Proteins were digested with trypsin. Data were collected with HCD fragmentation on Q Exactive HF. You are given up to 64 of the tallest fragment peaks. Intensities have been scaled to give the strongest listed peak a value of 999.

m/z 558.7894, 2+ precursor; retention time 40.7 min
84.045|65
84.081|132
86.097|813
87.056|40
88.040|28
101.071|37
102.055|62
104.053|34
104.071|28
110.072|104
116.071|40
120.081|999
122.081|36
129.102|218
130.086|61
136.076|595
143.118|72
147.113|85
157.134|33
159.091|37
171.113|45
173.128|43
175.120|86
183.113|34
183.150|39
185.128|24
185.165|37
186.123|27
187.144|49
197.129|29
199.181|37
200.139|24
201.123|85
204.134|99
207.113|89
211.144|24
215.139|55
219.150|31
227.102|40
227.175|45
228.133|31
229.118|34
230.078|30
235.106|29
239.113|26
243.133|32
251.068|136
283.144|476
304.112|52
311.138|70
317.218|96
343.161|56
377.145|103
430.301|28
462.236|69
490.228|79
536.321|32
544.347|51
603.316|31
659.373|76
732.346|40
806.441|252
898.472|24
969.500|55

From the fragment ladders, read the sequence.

The precursor, m/z 558.7894 with charge state 2+, has neutral mass 1115.564 Da.

From the C-terminus, the y series, with water plus one proton (19.018) as its origin:
y1 147.113: +128.095 = K
y2 204.134: +57.021 = G
y3 317.218: +113.084 = L/I
y4 430.301: +113.083 = L/I
y5 544.347: +114.046 = N
y6 659.373: +115.026 = D
y7 806.441: +147.068 = F
y8 969.500: +163.059 = Y
Difference between MH+ and the last y ion: 147.07 = F

The matched peptide reads FYFDNLLGK and has a calculated mass of 1115.565 Da. The ladders do not distinguish L from I.

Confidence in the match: very strong, 99%
Interpreted peaks: F immonium (120.081), L/I immonium (86.097), Y immonium (136.076), a2 (283.144), y7 (806.441), y1-H2O (129.102), K-NH3 immonium (84.081), internal-FDN (377.145), y2 (204.134), y3 (317.218), y1 (147.113), internal-FDNL (490.228), y6 (659.373), internal-LG-CO (143.118), b2 (311.138), y1-NH3 (130.086), internal-DNL (343.161), y8 (969.500), y5 (544.347), internal-LG (171.113), internal-LL (227.175), N immonium (87.056), internal-LL-CO (199.181), internal-NL (228.133), internal-DN (230.078), D immonium (88.040), y4 (430.301), y2-H2O (186.123), internal-NL-CO (200.139)